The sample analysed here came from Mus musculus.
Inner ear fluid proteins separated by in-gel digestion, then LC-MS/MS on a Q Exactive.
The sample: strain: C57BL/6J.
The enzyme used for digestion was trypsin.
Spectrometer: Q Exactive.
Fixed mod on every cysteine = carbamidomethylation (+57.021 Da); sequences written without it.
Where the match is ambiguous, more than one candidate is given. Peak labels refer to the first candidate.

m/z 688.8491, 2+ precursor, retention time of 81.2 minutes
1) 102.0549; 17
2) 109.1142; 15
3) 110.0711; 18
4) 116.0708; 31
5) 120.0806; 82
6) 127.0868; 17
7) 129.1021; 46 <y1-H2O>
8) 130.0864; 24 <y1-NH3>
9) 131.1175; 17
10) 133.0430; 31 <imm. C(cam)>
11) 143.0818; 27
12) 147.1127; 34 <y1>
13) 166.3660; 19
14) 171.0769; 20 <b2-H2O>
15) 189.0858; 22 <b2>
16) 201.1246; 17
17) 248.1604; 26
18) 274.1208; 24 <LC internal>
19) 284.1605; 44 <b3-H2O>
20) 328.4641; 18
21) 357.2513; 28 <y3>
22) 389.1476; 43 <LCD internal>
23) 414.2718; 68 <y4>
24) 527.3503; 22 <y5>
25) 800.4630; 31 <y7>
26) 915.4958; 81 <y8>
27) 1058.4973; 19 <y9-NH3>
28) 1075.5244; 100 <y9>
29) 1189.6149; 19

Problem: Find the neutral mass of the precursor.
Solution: 1375.684 Da, the result of (m/z minus 1.00728) times 2.

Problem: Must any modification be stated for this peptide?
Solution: No modifications to list.

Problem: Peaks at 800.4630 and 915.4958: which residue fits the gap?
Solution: Difference 115.0328, in line with aspartate (D) (residue mass 115.0269).

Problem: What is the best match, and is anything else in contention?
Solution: STLCDLCIGPLK
Conf.: near certain

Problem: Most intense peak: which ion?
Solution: m/z 1075.5244 is y9: the last 9 residues (CDLCIGPLK), charge 1+.

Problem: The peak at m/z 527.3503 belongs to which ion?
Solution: m/z 527.3503 corresponds to y5, i.e. the last 5 residues (IGPLK), charge 1+.

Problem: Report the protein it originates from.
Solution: Serotransferrin (Tf, Q921I1), residues 514 to 525 (shared; other genes: 1).

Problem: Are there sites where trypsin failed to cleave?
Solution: Zero.